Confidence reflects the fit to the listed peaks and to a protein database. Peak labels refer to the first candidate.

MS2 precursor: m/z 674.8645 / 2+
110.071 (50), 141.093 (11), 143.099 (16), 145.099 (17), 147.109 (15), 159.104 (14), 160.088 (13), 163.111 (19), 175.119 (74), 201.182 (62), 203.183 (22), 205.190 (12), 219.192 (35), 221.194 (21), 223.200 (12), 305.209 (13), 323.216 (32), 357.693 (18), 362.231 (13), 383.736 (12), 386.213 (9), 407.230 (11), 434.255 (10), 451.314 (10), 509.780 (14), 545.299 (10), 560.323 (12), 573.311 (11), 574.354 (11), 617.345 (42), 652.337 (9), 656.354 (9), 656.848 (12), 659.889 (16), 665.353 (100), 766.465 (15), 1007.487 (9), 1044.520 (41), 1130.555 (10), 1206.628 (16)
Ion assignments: 175.12 -> y1 +R; 362.23 -> b1 +[+304.2054]-G; 357.69 -> b4++ +THN; 407.23 -> b5++ +V; 617.35 -> y5-H2O; 110.07 -> Imm-H
Match: [+304.2054]-GTHNVVFDR (near certain, 99%)
Modified residues: an iTRAQ 8-plex tag on the N-terminus
Elemental formula: C52[13C]7H93N18[15N]O17
Calculated mass: 1347.7202 Da
Mass error: -4.3 ppm
Protein match: glutamine--tRNA ligase (C7M84_002132, A0A3R7MCN6)
Taxon: Penaeus vannamei
Residues the ladder does not order: T2-N4, V6-D8

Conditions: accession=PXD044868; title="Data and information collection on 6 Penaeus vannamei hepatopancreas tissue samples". Sample species: Penaeus vannamei. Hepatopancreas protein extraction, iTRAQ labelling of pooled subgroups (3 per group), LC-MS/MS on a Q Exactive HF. Recorded for this sample: material: hepatopancreas; treatment: white spot syndrome virus infection; time: 12 h post infection. Digestion protease: trypsin. The instrument used was Q Exactive HF.